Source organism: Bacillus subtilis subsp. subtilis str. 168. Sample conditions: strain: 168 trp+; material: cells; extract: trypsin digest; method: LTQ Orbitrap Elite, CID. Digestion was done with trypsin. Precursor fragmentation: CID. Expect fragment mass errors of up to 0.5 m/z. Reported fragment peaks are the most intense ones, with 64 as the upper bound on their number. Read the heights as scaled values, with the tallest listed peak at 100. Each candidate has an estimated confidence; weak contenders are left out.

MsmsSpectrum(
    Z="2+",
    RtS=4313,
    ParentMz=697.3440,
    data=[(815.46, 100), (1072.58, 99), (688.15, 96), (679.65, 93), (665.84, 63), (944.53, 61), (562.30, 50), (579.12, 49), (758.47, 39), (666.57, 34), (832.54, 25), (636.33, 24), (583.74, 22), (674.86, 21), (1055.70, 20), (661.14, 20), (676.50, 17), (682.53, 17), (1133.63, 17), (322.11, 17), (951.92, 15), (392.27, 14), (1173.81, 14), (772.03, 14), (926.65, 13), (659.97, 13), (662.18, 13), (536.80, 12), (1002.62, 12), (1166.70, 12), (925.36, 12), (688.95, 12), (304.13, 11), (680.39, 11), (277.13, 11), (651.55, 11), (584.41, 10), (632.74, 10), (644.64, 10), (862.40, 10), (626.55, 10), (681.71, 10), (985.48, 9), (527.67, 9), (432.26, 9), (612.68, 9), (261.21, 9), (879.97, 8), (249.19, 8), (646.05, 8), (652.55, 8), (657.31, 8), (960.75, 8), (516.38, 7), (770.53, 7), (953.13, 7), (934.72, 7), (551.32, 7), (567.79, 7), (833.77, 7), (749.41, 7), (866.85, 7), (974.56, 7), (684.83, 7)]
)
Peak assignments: 261.21 is y3; 392.27 is y4; 562.30 is y6; 758.47 is y8; 815.46 is y9; 944.53 is y10; 1072.58 is y11; 536.80 is y11^2; 322.11 is b2; 579.12 is b4; 636.33 is b5; 832.54 is b7; 1002.62 is b9; 1133.63 is b10; 304.13 is b2-18; 432.26 is b3-18; 985.48 is b9-17; 551.32 is a4; 974.56 is a9; 688.15 is parent-18^2
Interpretation: [+57.0215]-YTQEGPVGLMGGK
Certainty: 0.65
Alternative assignments: something unlisted - 0.35
Observed mass: 1392.673 Da